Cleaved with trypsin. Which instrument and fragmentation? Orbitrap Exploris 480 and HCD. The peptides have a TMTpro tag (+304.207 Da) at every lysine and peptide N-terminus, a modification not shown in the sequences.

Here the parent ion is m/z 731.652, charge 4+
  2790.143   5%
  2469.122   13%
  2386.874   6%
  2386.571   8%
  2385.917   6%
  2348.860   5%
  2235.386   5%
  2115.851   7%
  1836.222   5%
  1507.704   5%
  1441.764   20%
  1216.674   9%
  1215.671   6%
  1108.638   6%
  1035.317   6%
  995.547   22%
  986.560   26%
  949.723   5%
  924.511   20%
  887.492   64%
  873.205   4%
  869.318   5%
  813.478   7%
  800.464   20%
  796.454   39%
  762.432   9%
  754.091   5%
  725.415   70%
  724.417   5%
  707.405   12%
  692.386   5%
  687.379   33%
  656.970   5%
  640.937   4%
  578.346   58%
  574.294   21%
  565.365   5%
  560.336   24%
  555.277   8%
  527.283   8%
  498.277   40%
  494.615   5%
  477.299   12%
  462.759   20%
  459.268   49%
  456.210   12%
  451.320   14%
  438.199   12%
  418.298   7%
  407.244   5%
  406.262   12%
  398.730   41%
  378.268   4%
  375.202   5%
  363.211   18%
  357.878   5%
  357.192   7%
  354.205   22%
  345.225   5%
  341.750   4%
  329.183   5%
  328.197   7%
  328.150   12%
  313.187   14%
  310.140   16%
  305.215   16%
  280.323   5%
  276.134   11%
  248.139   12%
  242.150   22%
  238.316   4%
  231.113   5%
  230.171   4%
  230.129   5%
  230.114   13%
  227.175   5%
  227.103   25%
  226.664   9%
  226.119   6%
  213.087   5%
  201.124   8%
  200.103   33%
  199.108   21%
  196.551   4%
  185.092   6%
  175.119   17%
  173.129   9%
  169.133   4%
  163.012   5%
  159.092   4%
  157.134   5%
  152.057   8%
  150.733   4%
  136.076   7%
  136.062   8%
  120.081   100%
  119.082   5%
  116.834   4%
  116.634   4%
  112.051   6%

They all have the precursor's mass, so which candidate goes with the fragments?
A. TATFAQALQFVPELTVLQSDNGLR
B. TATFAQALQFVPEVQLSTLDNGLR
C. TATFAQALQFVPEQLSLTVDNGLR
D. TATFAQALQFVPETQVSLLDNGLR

D, which is TATFAQALQFVPETQVSLLDNGLR. Ion types: b and y; matched: 14 for A, 15 for B, 15 for C and 18 for D.

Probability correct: 99%
Peak annotations: imm F = 120.08, int. SL-28 = 173.13, y1 = 175.12, int. PE-28 = 199.11, int. AQ = 200.10, int. SL = 201.12, int. PE = 227.10, int. LL = 227.18, int. TQ = 230.11, int. LQ = 242.15, int. QF-28 = 248.14, int. QF = 276.13, whole tag = 305.22, int. PET-18 = 310.14, int. QAL = 313.19, int. PET = 328.15, y3-17 = 328.20, int. TQV = 329.18, y3 = 345.23, int. QFV = 375.20, a1 = 378.27, b1 = 406.26, int. PETQ = 456.21, y4 = 459.27, b2 = 477.30, int. PETQV = 555.28, b3-18 = 560.34, y5 = 574.29, b3 = 578.35, y6 = 687.38, b4-18 = 707.41, b4 = 725.42, b5 = 796.45, y7 = 800.46, y8 = 887.49, b6 = 924.51, y9 = 986.56, b7 = 995.55, b8 = 1108.64, y11 = 1215.67, y13 = 1441.76